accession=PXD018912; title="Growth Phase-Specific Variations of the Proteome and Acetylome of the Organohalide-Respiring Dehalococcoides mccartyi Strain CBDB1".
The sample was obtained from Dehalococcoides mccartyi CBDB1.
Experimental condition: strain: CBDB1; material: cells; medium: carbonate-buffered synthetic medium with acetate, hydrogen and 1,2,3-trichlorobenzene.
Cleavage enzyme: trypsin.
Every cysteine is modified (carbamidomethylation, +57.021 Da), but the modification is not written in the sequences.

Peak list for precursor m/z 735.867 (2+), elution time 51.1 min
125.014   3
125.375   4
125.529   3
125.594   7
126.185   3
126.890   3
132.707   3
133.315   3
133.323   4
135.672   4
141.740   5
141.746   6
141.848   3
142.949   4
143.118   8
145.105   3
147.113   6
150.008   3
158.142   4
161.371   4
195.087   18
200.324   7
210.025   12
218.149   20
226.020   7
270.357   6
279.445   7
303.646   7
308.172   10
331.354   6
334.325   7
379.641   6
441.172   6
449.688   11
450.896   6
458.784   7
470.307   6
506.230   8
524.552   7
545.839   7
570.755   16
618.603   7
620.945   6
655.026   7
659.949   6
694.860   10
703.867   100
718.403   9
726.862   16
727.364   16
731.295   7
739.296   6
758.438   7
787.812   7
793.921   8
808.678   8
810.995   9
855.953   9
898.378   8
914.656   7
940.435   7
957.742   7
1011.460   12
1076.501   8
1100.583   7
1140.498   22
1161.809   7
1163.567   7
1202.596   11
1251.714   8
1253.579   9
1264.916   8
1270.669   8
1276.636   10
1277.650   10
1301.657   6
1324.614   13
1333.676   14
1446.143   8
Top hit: HGLEM[+15.9949]ENALELAK (prob. 99%)
Modified residues: oxidation on M5; Formula: C62H103N17O22S; Intensity explained: 49%; Source protein: glutamine synthetase (glnA, A0A916NW37); Position in protein: 400-412; Taxon: Dehalococcoides mccartyi
Marked peaks: 703.867 -> precursor-64^2, 1140.498 -> b10, 218.149 -> y2, 195.087 -> b2, 727.364 -> precursor-17^2, 726.862 -> precursor-18^2, 570.755 -> b10^2, 1333.676 -> y12, 1324.614 -> b12, 1011.460 -> b9, 449.688 -> b8^2, 1277.650 -> y11 isotope, 308.172 -> b3, 1276.636 -> y11, 1253.579 -> b11, 898.378 -> b8, 506.230 -> b9^2, 1076.501 -> b10-64, 1163.567 -> y10, 758.438 -> y7, 441.172 -> b8-17^2, 147.113 -> y1